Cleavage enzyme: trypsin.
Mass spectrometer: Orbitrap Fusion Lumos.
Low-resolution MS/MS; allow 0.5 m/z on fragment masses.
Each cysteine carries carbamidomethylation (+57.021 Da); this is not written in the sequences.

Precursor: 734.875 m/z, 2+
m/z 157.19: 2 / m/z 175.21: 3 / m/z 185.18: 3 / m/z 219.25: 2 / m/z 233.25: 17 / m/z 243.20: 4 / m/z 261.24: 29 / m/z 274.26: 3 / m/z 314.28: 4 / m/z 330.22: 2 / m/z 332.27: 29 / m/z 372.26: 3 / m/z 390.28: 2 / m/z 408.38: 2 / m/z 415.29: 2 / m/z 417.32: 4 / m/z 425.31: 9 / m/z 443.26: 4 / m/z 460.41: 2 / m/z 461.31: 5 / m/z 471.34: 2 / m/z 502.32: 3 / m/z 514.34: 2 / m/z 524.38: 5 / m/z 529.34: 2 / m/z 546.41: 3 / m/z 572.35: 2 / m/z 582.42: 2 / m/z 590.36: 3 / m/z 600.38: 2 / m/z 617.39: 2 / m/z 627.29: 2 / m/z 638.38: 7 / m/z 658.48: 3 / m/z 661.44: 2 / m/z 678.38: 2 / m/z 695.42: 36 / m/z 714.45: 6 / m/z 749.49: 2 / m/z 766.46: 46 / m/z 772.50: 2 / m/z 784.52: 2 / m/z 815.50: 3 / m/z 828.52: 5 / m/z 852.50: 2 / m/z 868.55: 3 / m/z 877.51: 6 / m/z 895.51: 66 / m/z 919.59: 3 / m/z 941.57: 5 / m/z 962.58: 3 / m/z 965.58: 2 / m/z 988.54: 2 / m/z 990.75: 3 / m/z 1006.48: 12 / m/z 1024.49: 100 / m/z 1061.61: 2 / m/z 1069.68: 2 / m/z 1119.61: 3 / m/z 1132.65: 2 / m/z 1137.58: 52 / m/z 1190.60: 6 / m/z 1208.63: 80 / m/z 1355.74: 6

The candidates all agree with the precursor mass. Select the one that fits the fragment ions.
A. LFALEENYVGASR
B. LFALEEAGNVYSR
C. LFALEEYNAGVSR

B, LFALEEAGNVYSR.

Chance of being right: 0.99
Fragment ions: y1-H2O+ (157.19) | y1+ (175.21) | a2+ (233.25) | b2-H2O+ (243.20) | b2+ (261.24) | b3-H2O+ (314.28) | b3+ (332.27) | a4+ (417.32) | y3+ (425.31) | y4+ (524.38) | a5+ (546.41) | y5+ (638.38) | y6+ (695.42) | y7-NH3+ (749.49) | y7+ (766.46) | y8-H2O+ (877.51) | y8+ (895.51) | y9-H2O+ (1006.48) | y9+ (1024.49) | y10-H2O+ (1119.61) | y10+ (1137.58) | y11+ (1208.63) | y12+ (1355.74)